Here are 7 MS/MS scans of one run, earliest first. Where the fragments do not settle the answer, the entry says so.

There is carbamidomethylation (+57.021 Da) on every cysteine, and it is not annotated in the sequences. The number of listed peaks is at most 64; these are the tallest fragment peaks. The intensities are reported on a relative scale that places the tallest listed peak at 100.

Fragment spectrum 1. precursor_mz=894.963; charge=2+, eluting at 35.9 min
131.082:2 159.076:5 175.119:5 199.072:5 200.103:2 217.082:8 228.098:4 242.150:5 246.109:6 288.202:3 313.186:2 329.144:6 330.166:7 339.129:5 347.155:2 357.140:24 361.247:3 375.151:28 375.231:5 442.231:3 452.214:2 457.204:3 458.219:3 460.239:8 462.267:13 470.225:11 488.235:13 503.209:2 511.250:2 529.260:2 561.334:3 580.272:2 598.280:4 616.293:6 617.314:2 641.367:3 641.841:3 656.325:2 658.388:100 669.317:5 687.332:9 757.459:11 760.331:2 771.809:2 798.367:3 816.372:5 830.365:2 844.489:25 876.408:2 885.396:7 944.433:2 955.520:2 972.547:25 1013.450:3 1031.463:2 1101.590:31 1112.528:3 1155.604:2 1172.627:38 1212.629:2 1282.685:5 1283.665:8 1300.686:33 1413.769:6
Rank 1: SASEIQAEQSVPVSSLR with an M+1 precursor (prob. 99%)
PTMs: none
Explained intensity: 92%
Matched peaks:
131.082: a2+
159.076: b2+
175.119: y1+
199.072: int SE-H2O
200.103: int QA
217.082: int SE
228.098: b3-H2O+
242.150: int IQ
246.109: b3+
288.202: y2+
313.186: int IQA
329.144: int QAE
330.166: int SEI
347.155: a4+
357.140: b4-H2O+
375.151: b4+
375.231: y3+
442.231: int EIQA
457.204: int QAEQ
460.239: a5+
462.267: y4+
470.225: b5-H2O+
488.235: b5+
561.334: y5+
598.280: b6-H2O+
616.293: b6+
641.367: y6-NH3+
641.841: y12-H2O++
658.388: y6+
669.317: b7-H2O+
687.332: b7+
757.459: y7+
798.367: b8-H2O+
816.372: b8+
844.489: y8+
944.433: b9+
955.520: y9-NH3+
972.547: y9+
1013.450: b10-H2O+
1031.463: b10+
1101.590: y10+
1112.528: b11-H2O+
1155.604: y11-NH3+
1172.627: y11+
1282.685: y12-H2O+
1283.665: y12-NH3+
1300.686: y12+
1413.769: y13+

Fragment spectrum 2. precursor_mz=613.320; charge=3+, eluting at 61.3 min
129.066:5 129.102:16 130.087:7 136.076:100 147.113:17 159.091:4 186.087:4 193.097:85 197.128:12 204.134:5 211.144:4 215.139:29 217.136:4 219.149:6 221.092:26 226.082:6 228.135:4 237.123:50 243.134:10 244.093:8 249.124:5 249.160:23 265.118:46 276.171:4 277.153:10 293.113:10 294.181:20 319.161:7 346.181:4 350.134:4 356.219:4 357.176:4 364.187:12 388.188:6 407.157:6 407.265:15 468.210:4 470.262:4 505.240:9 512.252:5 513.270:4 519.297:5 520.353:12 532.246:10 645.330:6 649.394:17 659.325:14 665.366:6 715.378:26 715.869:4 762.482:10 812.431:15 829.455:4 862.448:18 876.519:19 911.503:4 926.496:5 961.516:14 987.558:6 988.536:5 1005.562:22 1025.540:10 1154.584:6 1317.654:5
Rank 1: EIYLYENVFNEFKK with an M+2 precursor (prob. 80%); alternatively EIYLYENVFNEKFK with an M+2 precursor (prob. 10%)
These differ by one swap of neighbours.
Matched peaks (best match):
129.102: y1-H2O+
130.087: y1-NH3+
136.076: imm(Y)
147.113: y1+
215.139: a2+
243.134: b2+
388.188: b3-H2O+
407.157: int YEN
513.270: y8++
659.325: y10++
665.366: y5+
715.869: y11++
812.431: y6+
911.503: y7+
1025.540: y8+
1154.584: y9+
1317.654: y10+

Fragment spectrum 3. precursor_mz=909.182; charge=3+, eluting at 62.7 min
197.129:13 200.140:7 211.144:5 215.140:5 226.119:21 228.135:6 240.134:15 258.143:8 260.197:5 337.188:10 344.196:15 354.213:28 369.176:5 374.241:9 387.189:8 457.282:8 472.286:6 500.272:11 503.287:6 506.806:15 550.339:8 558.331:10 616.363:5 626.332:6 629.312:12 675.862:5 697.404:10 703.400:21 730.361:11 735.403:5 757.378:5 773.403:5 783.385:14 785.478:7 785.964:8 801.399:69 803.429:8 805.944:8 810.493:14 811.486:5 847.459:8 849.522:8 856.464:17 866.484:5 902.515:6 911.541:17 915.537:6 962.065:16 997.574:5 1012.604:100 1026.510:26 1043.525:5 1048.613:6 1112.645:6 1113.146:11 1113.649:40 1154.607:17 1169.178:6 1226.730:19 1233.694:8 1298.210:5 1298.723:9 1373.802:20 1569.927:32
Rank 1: KEEIETAPQKPVFLTPLVSLENLK with an M+2 precursor (prob. 99%)
PTMs: none
Explained intensity: 89%
Matched peaks:
197.129: int PV
200.140: int NL-CO
211.144: int PL
215.140: int LT
226.119: int PQ
228.135: int NL
240.134: b2-H2O+
258.143: b2+
260.197: y2+
344.196: int PVF
354.213: int PQK
369.176: b3-H2O+
374.241: y3+
387.189: b3+
457.282: int PVFL
500.272: b4+
503.287: y4+
506.806: y9++
550.339: int PQKPV
558.331: int PVFLT
616.363: y5+
626.332: b11++
629.312: b5+
675.862: b12++
697.404: int PQKPVF
703.400: y6+
730.361: b6+
773.403: a7+
783.385: b7-H2O+
785.478: y14++
801.399: b7+
805.944: b14++
847.459: b15-H2O++
849.522: y15++
856.464: b15++
902.515: precursor-H2O+++
915.537: y8+
962.065: y17++
997.574: y18++
1012.604: y9+
1026.510: b9+
1112.645: y20++
1113.146: y20++ iso1
1113.649: y10+
1154.607: b10+
1169.178: y21++
1226.730: y11+
1233.694: y22++
1298.210: y23++
1298.723: y23++ iso1
1373.802: y12+
1569.927: y14+

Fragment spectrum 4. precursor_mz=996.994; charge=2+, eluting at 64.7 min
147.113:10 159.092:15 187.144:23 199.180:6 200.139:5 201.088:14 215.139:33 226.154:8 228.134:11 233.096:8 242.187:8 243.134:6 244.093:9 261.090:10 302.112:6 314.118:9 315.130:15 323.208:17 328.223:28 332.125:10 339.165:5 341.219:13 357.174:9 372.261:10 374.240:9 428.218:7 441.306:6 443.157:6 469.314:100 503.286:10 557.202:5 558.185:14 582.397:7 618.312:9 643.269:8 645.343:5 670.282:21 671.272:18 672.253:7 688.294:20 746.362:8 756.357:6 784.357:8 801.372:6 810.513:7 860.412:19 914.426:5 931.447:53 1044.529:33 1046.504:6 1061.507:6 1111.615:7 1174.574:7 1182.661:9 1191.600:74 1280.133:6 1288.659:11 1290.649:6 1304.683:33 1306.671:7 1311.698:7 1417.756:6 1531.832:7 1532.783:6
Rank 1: EMAENLIFIANQDENIK with an M+1 precursor (prob. 99%)
PTMs: none
Explained intensity: 58%
Matched peaks:
147.113: y1+
200.139: int NL-CO
201.088: int AE
228.134: int NL
233.096: a2+
242.187: y2-H2O+
244.093: int EN
261.090: b2+
314.118: b3-H2O+
315.130: int AEN
332.125: b3+
339.165: int ENL-H2O
341.219: int NLI
357.174: int ENL
374.240: y3+
443.157: b4-H2O+
503.286: y4+
557.202: b5-H2O+
558.185: b5-NH3+
618.312: y5+
670.282: b6-H2O+
671.272: b6-NH3+
688.294: b6+
746.362: y6+
784.357: b7-NH3+
801.372: b7+
860.412: y7+
914.426: y8-NH3+
931.447: y8+
1044.529: y9+
1174.574: y10-NH3+
1191.600: y10+
1304.683: y11+
1417.756: y12+
1531.832: y13+

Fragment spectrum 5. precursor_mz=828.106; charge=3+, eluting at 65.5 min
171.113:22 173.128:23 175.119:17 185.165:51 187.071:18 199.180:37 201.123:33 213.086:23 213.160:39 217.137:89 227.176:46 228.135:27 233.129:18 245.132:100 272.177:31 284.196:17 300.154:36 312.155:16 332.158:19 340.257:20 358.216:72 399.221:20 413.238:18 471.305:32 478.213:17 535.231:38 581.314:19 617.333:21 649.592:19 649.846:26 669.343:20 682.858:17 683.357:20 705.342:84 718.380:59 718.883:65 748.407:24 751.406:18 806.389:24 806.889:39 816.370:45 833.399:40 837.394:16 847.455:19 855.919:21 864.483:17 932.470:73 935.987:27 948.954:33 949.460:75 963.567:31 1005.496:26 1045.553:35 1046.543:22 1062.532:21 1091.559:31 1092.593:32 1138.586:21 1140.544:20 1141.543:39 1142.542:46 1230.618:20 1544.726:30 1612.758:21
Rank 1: LVAAATHSLVESANALVQGLGSEDK with an M+2 precursor (prob. 99%)
PTMs: none
Explained intensity: 36%
Matched peaks:
185.165: a2+
213.160: b2+
228.135: int GLG
284.196: b3+
478.213: y4+
535.231: y5+
581.314: b12-H2O++
682.858: b14++
683.357: b14++ iso1
705.342: y7+
718.380: b15++
718.883: b15++ iso1
751.406: b8+
816.370: y8-NH3+
833.399: y8+
864.483: b9+
932.470: y9+
963.567: b10+
1045.553: y10+
1092.593: b11+
1230.618: y12+

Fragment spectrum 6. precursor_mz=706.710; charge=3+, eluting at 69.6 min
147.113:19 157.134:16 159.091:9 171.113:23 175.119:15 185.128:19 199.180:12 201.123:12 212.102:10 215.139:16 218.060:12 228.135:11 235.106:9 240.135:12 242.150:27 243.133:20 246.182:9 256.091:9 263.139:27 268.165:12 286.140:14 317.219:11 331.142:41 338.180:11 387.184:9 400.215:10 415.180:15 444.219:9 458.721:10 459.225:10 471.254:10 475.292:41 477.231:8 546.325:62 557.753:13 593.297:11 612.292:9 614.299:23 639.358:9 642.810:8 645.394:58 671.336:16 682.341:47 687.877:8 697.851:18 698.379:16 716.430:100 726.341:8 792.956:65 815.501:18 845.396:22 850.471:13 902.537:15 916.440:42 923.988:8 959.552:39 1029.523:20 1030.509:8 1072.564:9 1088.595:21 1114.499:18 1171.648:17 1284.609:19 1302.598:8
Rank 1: LGDEPAVYALEGSVAVAGTAVK with an M+1 precursor (prob. 99%)
PTMs: none
Explained intensity: 63%
Matched peaks:
147.113: y1+
157.134: int AL-CO
171.113: b2+
185.128: int AL
201.123: y4-NH3++
215.139: int LE-CO
228.135: int VAG
235.106: int YA
242.150: int AVA
243.133: int LE
246.182: y2+
263.139: int VY
268.165: int PAV
286.140: b3+
317.219: y3+
387.184: a4+
415.180: b4+
475.292: y5+
477.231: int YALE
546.325: y6+
645.394: y7+
682.341: b7+
716.430: y8+
815.501: y9+
845.396: b8+
902.537: y10+
916.440: b9+
959.552: y11+
1029.523: b10+
1088.595: y12+
1284.609: b13-H2O+

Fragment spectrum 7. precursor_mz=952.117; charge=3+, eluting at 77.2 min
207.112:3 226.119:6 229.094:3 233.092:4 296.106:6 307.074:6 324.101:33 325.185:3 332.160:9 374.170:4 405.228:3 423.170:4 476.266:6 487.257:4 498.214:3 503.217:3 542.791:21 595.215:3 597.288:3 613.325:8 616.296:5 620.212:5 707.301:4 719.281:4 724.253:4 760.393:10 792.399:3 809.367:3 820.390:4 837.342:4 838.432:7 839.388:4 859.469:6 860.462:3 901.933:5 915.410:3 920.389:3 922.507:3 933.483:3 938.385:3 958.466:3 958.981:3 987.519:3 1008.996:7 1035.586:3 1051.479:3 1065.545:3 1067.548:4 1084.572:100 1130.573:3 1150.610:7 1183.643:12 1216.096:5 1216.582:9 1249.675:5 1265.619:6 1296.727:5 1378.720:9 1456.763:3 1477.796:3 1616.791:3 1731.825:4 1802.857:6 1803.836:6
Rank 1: YCVGDEITIADCCLVPQVFHAMVR with an M+1 precursor (prob. 99%)
PTMs: only the fixed ones
Explained intensity: 68%
Matched peaks:
226.119: int PQ
296.106: a2+
324.101: b2+
325.185: int VPQ
405.228: y3+
423.170: b3+
476.266: y4+
542.791: y9++
595.215: b5+
613.325: y5+
724.253: b6+
760.393: y6+
837.342: b7+
859.469: y7+
901.933: y15++
920.389: b8-H2O+
938.385: b8+
958.466: y16++
987.519: y8+
1008.996: y17++
1051.479: b9+
1065.545: y18++
1067.548: y9-NH3+
1084.572: y9+
1183.643: y10+
1216.096: y21++
1265.619: y22++
1296.727: y11+
1456.763: y12+
1616.791: y13+
1731.825: y14+
1802.857: y15+

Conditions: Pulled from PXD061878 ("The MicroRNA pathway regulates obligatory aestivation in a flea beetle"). Material from Psylliodes chrysocephalus was analysed. Sample conditions: material: whole body, adult females (pool of 4). The proteins were cleaved with trypsin. Instrument: Q Exactive, HCD.